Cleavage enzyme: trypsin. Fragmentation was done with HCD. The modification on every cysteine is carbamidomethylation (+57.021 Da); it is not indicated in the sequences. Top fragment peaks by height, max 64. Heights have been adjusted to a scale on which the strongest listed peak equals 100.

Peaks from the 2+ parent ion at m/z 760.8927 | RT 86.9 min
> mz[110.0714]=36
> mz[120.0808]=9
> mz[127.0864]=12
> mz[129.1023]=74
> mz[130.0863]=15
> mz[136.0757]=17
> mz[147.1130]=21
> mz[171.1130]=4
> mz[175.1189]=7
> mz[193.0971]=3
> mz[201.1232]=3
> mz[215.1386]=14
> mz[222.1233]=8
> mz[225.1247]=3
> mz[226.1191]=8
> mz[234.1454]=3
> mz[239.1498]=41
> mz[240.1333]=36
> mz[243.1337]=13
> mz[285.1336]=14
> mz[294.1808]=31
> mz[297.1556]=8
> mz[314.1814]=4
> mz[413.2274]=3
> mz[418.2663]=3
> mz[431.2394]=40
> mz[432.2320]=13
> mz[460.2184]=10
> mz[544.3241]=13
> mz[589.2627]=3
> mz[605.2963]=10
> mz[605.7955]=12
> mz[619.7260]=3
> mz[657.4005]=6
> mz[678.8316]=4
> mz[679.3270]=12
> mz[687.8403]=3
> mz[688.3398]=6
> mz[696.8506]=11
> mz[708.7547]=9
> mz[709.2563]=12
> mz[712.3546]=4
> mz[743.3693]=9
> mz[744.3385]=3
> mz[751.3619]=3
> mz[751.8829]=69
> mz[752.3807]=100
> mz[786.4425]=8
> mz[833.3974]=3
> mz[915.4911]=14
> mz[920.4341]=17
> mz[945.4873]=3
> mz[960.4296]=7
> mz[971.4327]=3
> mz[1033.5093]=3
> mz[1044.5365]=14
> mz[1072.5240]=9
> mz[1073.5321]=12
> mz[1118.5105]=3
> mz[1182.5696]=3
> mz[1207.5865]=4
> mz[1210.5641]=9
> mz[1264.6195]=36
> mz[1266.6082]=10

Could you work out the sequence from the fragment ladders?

The precursor at m/z 760.8927, charge 2+, has a neutral mass of 1519.771 Da.

Start at 19.018 (water plus a proton) and follow the y series from the C-terminus:
y1 147.1130: +128.0952 = K
y2 294.1808: +147.0678 = F
y3 431.2394: +137.0586 = H
y4 544.3241: +113.0847 = L/I
y5 657.4005: +113.0764 = L/I
y6 786.4425: +129.0420 = E
y7 915.4911: +129.0486 = E
y8 1044.5365: +129.0454 = E
y9 1207.5865: +163.0500 = Y
y10 1264.6195: +57.0330 = G
The whole peptide (MH+) lies 256.16 above the last y ion, matching maybe K + Q; order not shown

These steps get as far as [256.16 Da]GYEEELLHFK, leaving the gaps open. L = Leu or Ile.

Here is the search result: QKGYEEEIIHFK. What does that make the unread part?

QK accounts for the 256.16 gap (calc. 256.154).
Total: 1519.767 Da calculated, 1519.771 Da from the precursor.

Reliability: near certain, 99%
Identified fragments: imm H = 110.0714; imm F = 120.0808; y1-H2O = 129.1023; y1-NH3 = 130.0863; imm Y = 136.0757; y1 = 147.1130; internal EI-CO = 215.1386; internal EI-H2O = 225.1247; b2-H2O = 239.1498; b2-NH3 = 240.1333; internal EI = 243.1337; internal HF = 285.1336; y2 = 294.1808; b3-NH3 = 297.1556; b3 = 314.1814; y3-H2O = 413.2274; y3 = 431.2394; b4-NH3 = 460.2184; y4 = 544.3241; b5-NH3 = 589.2627; b10-H2O++ = 605.2963; b10-NH3++ = 605.7955; y5 = 657.4005; b11-H2O++ = 678.8316; b11-NH3++ = 679.3270; b11++ = 687.8403; y11-NH3++ = 688.3398; y11++ = 696.8506; precursor-H2O++ = 751.8829; precursor-NH3++ = 752.3807; y6 = 786.4425; y7 = 915.4911; b8-NH3 = 960.4296; y8 = 1044.5365; b9-H2O = 1072.5240; y9 = 1207.5865; b10-NH3 = 1210.5641; y10 = 1264.6195